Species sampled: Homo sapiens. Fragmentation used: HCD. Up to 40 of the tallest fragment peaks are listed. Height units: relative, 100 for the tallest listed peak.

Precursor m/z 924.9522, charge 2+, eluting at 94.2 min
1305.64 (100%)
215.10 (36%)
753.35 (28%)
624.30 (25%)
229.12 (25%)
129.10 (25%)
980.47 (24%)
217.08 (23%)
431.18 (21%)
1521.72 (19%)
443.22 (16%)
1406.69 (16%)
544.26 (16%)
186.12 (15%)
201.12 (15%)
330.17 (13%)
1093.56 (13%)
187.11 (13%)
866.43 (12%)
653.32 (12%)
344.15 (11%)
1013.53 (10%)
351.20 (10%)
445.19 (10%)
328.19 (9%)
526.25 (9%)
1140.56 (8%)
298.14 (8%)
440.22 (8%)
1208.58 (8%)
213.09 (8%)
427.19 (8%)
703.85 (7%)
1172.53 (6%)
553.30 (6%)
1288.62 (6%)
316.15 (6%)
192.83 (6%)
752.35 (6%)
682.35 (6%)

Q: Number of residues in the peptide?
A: Number of residues: 17.

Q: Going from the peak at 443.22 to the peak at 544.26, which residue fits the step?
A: The residue matching the gap of 101.04 is threonine (T), residue mass 101.05.

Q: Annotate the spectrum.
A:
* 351.20 = y3 +GKF
* 624.30 = y6 +GSE
* 753.35 = y7 +E
* 866.43 = y8 +I
* 980.47 = y9 +N
* 1093.56 = y10 +I
* 1208.58 = y11 +D
* 1305.64 = y12 +P
* 653.32 = y12(2+)
* 1406.69 = y13 +T
* 703.85 = y13(2+)
* 1521.72 = y14 +D
* 215.10 = b2 +VD
* 328.19 = b3 +I
* 443.22 = b4 +D
* 544.26 = b5 +T
* 1288.62 = y12-17
* 752.35 = y14-18(2+)
* 526.25 = b5-18
* 187.11 = a2
* 186.12 = internal GK
* 201.12 = internal DI-28
* 213.09 = internal PD
* 217.08 = internal DT
* 229.12 = internal DI
* 330.17 = internal IDT
* 344.15 = internal DID
* 440.22 = internal PDIN
* 445.19 = internal DIDT
* 553.30 = internal PDINI
* 682.35 = internal PDINIE

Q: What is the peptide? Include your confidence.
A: VDIDTPDINIEGSEGKF - 99%